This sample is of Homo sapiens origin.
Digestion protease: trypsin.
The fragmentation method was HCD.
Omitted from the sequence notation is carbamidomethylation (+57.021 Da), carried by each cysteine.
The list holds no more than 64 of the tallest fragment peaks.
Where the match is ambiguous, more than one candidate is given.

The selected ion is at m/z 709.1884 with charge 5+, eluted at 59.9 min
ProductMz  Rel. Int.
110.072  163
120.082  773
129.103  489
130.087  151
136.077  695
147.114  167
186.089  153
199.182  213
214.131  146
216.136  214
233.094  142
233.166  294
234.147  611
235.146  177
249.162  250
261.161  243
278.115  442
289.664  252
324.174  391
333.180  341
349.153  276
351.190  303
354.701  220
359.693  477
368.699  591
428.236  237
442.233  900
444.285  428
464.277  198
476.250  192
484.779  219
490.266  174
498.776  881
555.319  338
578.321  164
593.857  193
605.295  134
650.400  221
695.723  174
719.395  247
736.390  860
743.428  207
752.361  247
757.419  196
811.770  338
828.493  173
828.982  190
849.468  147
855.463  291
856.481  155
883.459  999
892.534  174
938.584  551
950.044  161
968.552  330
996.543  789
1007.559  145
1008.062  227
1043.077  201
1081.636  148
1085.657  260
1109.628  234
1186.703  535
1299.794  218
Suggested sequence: GRHINSAFLIYNAADDKENLITFPRIQPISK
Certainty: confident, 99%
Elemental formula: C160H253N45O46
Monoisotopic mass: 3540.8841 Da
Mass error: +6.1 ppm
Intensity explained: 87%
Taxon: Homo sapiens
Ion assignments: [(110.072, "immonium H"), (120.082, "immonium F"), (129.103, "y1-H2O"), (130.087, "y1-NH3"), (136.077, "immonium Y"), (147.114, "y1"), (186.089, "internal NA"), (214.131, "b2"), (216.136, "y2-H2O"), (233.166, "internal FL-CO"), (234.147, "y2"), (261.161, "internal FL"), (278.115, "internal YN"), (289.664, "b5++"), (324.174, "b6-H2O++"), (333.180, "b6++"), (349.153, "internal YNA"), (351.190, "b3"), (359.693, "b7-H2O++"), (368.699, "b7++"), (442.233, "b8++"), (444.285, "y4"), (464.277, "b4"), (490.266, "b9-NH3++"), (498.776, "b9++"), (555.319, "b10++"), (578.321, "b5"), (593.857, "y10++"), (650.400, "y11++"), (695.723, "y18+++"), (719.395, "y19+++"), (736.390, "b7"), (757.419, "y20+++"), (811.770, "y21+++"), (849.468, "y22+++"), (855.463, "a8"), (883.459, "b8"), (892.534, "y15++"), (938.584, "y8"), (950.044, "y16++"), (968.552, "a9"), (996.543, "b9"), (1007.559, "y17++"), (1008.062, "y17++ isotope"), (1043.077, "y18++"), (1081.636, "a10"), (1085.657, "y9"), (1109.628, "b10"), (1186.703, "y10"), (1299.794, "y11")]